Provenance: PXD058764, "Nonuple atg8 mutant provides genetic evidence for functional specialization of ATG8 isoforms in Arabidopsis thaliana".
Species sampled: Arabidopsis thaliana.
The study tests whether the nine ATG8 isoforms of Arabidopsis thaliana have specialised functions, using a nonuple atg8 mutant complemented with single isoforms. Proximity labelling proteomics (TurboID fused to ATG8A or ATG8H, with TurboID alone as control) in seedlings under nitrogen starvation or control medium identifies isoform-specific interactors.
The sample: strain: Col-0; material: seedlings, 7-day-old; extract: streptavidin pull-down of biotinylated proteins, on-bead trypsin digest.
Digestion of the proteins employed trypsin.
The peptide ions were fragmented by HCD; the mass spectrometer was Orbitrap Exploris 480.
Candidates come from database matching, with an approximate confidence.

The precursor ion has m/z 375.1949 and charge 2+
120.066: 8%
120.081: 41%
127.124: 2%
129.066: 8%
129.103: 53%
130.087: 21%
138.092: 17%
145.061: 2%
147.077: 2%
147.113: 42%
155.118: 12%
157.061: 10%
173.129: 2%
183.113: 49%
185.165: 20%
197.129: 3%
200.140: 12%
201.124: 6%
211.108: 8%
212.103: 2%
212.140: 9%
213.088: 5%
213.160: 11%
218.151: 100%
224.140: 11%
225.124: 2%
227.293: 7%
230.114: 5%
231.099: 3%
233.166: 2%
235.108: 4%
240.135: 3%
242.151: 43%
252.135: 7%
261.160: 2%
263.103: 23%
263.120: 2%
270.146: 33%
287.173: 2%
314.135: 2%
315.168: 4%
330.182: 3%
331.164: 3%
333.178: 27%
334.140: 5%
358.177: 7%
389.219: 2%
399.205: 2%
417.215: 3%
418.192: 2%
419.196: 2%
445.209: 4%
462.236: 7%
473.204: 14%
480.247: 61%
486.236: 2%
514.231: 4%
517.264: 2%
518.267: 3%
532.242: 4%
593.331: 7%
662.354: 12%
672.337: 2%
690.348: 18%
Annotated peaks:
m/z 147.11: y(1)
m/z 218.15: y(2)
m/z 333.18: y(3)
m/z 480.25: y(4)
m/z 270.15: b(3)
m/z 417.22: b(4)
m/z 532.24: b(5)
m/z 129.10: y(1)-H2O
m/z 130.09: y(1)-NH3
m/z 200.14: y(2)-H2O
m/z 201.12: y(2)-NH3
m/z 315.17: y(3)-H2O
m/z 462.24: y(4)-H2O
m/z 252.14: b(3)-H2O
m/z 399.21: b(4)-H2O
m/z 514.23: b(5)-H2O
m/z 242.15: a(3)
m/z 389.22: a(4)
m/z 235.11: internal FD-CO
m/z 263.10: internal FD
m/z 334.14: internal FDA
m/z 120.08: F immonium
Call: [Acetyl]-LGGFDAK
Chance of being right: 95%
Molecular formula: C34H52N8O11; Intensity explained: 64%; Backbone bonds with an ion: 4 of 6; Precursor neutral mass: 748.375 Da